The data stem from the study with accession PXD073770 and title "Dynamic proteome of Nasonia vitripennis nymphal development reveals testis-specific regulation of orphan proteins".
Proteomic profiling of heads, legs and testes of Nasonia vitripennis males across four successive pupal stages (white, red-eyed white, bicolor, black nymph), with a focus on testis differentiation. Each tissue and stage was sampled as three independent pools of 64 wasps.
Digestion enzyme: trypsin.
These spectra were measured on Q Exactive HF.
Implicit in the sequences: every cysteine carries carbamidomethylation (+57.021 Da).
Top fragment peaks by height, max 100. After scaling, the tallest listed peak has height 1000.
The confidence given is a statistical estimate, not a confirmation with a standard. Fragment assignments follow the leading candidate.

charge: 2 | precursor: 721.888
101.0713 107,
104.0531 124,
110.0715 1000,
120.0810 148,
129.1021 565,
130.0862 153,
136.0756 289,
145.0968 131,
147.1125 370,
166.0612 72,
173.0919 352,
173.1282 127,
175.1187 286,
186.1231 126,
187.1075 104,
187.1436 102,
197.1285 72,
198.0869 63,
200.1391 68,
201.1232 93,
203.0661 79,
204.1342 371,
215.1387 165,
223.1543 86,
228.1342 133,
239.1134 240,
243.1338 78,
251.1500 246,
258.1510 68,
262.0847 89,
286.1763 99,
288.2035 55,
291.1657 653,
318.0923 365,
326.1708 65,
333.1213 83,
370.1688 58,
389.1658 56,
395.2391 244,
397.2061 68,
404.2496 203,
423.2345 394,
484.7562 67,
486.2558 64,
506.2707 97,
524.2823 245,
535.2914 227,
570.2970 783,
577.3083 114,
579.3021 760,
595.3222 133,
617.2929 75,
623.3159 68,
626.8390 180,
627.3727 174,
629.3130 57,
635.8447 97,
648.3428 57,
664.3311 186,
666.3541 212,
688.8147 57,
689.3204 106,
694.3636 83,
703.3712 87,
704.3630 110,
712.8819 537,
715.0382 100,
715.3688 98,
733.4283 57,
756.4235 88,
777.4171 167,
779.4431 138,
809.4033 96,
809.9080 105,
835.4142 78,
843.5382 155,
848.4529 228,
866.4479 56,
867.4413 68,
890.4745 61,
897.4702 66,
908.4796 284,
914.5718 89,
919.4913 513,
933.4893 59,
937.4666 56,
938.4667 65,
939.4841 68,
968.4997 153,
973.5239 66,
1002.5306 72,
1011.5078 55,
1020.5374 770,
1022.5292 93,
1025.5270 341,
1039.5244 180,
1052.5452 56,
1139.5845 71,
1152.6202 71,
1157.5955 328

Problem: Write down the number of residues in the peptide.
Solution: Length: 14 residues.

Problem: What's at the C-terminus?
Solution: Lysine, symbol K.

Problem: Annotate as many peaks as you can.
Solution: 147.1125 -> y1, 204.1342 -> y2, 291.1657 -> y3, 404.2496 -> y4, 535.2914 -> y5, 664.3311 -> y6, 777.4171 -> y7, 848.4529 -> y8, 919.4913 -> y9, 1020.5374 -> y10, 1157.5955 -> y11, 579.3021 -> y11^2+, 635.8447 -> y12^2+, 173.0919 -> b2, 286.1763 -> b3, 423.2345 -> b4, 524.2823 -> b5, 595.3222 -> b6, 666.3541 -> b7, 779.4431 -> b8, 908.4796 -> b9, 1039.5244 -> b10, 129.1021 -> y1-H2O, 130.0862 -> y1-NH3, 186.1231 -> y2-H2O, 187.1075 -> y2-NH3, 1002.5306 -> y10-H2O, 1139.5845 -> y11-H2O, 570.2970 -> y11-H2O^2+, 626.8390 -> y12-H2O^2+, 506.2707 -> b5-H2O, 577.3083 -> b6-H2O, 648.3428 -> b7-H2O, 890.4745 -> b9-H2O, 145.0968 -> a2, 395.2391 -> a4, 712.8819 -> prec-H2O^2+, 173.1282 -> int. LS-CO, 201.1232 -> int. LS, 215.1387 -> int. IE-CO, 223.1543 -> int. IH-CO, 239.1134 -> int. HT, 243.1338 -> int. IE, 251.1500 -> int. IH, 104.0531 -> Imm-M, 110.0715 -> Imm-H

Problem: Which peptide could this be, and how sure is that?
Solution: TAIHTAAIEMLSGK
Conf.: confident, 99%

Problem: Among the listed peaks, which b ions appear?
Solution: b2, b3, b4, b5, b6, b7, b8, b9 and b10.

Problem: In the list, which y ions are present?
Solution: y1, y2, y3, y4, y5, y6, y7, y8, y9, y10, y11 and y12.